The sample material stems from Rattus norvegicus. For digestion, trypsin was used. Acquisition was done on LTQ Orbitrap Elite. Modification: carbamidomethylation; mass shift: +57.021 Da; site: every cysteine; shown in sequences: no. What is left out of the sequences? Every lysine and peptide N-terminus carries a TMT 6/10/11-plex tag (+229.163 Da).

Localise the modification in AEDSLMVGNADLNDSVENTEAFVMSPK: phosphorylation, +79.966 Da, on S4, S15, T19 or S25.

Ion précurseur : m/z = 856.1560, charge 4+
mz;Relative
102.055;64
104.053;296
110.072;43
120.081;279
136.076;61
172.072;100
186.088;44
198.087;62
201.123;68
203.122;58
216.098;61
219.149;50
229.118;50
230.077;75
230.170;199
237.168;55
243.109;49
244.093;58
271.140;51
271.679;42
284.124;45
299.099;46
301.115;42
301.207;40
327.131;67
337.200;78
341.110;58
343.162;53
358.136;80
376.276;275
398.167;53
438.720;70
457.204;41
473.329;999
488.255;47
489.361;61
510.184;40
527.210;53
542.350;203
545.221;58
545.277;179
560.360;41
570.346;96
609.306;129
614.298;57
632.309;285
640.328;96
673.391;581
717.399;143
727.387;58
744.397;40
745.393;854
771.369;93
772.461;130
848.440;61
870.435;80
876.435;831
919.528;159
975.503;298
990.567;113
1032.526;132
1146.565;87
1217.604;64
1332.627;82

With the modification at S25, the peptide reads AEDSLMVGNADLNDSVENTEAFVMS[Phospho]PK. The site that agrees with y3 at 640.328, y4 at 771.369 and y5 at 870.435 is S25 and not T19. Checked against y3 at 640.328, y4 at 771.369 and y5 at 870.435: S25 fits, no fit for S15. Modification at S25 explains b5 at 745.393, b6 at 876.435 and b7 at 975.503; modification at S4 does not.

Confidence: secure, 98%
Marked peaks: 102.06 [Imm-E]; 104.05 [Imm-M]; 120.08 [Imm-F]; 172.07 [int. GN]; 186.09 [int. NA]; 198.09 [int. NT-18]; 201.12 [int. SL]; 216.10 [int. NT]; 229.12 [int. DL]; 230.08 [int. ND]; 230.17 [tag ion]; 237.17 [y2^2+]; 243.11 [int. GNA]; 244.09 [int. EN]; 271.14 [int. VGN]; 271.68 [y3-98^2+]; 301.12 [int. NAD]; 301.21 [b1]; 337.20 [y4-98^2+]; 343.16 [int. DLN]; 358.14 [int. GNAD]; 376.28 [y1]; 473.33 [y2]; 542.35 [y3-98]; 545.28 [b3]; 614.30 [b4-18]; 632.31 [b4]; 640.33 [y3]; 673.39 [y4-98]; 717.40 [a5]; 727.39 [b5-18]; 745.39 [b5]; 771.37 [y4]; 772.46 [y5-98]; 848.44 [a6]; 870.44 [y5]; 876.44 [b6]; 919.53 [y6-98]; 975.50 [b7]; 990.57 [y7-98]; 1032.53 [b8]; 1146.57 [b9]; 1217.60 [b10]; 1332.63 [b11]